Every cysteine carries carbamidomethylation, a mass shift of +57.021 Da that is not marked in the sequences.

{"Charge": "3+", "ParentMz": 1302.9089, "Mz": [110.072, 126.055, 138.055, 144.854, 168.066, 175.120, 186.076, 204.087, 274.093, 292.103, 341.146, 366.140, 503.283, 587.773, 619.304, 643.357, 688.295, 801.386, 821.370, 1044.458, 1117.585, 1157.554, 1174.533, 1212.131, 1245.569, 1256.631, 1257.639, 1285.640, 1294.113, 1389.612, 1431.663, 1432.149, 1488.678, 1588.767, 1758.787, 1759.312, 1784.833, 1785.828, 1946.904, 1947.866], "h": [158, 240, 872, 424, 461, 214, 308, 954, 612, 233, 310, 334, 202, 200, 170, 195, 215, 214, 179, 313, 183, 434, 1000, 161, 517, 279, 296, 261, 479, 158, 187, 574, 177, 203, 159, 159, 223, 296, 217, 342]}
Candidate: STDSPGADAELPESAARDDAVFDDEVAPNAASDNASAEK via the M+1 peak, speculative, 30%; something unlisted, fair, 70%
Measured neutral mass: 3905.705 Da (M+1 peak)
Peak identities: 1174.533 (y12), 1245.569 (y13), 1044.458 (b11), 587.773 (y12^2), 1431.663 (y28^2), 821.370 (y8), 619.304 (y6)

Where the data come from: The material is from Homo sapiens. Protease used: trypsin. Acquisition instrument: Q Exactive HF.